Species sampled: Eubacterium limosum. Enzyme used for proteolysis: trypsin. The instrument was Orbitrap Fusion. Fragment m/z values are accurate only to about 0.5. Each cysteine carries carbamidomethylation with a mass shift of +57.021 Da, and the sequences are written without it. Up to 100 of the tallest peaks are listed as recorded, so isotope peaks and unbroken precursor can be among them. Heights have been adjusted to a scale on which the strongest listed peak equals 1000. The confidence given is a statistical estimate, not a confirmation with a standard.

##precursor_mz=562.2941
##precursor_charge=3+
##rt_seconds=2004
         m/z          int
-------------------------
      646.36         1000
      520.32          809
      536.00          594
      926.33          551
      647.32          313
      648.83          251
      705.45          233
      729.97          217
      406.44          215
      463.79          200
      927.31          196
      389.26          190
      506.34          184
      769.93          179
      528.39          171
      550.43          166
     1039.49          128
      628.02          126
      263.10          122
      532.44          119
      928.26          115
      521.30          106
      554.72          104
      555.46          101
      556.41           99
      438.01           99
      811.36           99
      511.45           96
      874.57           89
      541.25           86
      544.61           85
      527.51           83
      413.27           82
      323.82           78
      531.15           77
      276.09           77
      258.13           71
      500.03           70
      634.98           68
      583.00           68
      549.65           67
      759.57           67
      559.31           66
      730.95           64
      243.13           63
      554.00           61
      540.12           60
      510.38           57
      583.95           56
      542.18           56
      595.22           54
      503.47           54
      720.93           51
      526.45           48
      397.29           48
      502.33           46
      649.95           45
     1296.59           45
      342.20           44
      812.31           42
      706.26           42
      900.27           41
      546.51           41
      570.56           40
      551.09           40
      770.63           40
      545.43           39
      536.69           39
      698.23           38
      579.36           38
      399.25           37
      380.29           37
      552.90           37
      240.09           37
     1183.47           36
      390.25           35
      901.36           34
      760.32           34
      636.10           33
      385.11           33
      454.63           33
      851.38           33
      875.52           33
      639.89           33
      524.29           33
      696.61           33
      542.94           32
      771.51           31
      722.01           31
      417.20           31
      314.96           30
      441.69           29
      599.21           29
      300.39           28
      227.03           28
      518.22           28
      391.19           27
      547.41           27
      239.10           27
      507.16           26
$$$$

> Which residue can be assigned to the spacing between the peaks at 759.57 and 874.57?
The step is 115.00; aspartate (D) has residue mass 115.03 and matches it.

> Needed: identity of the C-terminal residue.
The residue is lysine (K).

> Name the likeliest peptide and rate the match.
ILDADGPEDISGILEK (confidence 99%)

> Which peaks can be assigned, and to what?
y(6) at 646.36 | b(10)++ at 520.32 | b(9) at 926.33 | y(6) isotope at 647.32 | b(13)++ at 648.83 | b(14)++ at 705.45 | y(14)++ at 729.97 | b(8)++ at 406.44 | b(9)++ at 463.79 | b(9) isotope at 927.31 | y(3) at 389.26 | b(15)++ at 769.93 | b(5) at 528.39 | b(10) at 1039.49 | y(12)-H2O++ at 628.02 | b(11)-H2O++ at 554.72 | y(8)++ at 438.01 | b(8) at 811.36 | b(10)-H2O++ at 511.45 | y(8) at 874.57 | y(5)-H2O at 541.25 | b(4) at 413.27 | y(2) at 276.09 | y(2)-H2O at 258.13 | y(7) at 759.57 | y(5) at 559.31 | b(13) at 1296.59 | b(3) at 342.20 | b(8) isotope at 812.31 | y(11)++ at 579.36 | b(12) at 1183.47 | y(3) isotope at 390.25 | y(8) isotope at 875.52

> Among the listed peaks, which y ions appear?
y2, y3, y5, y6, y7, y8, y11 and y14.

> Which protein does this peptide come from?
Uncharacterized protein (B2M23_07925, A0A0U2MHS1), residues 90 to 105.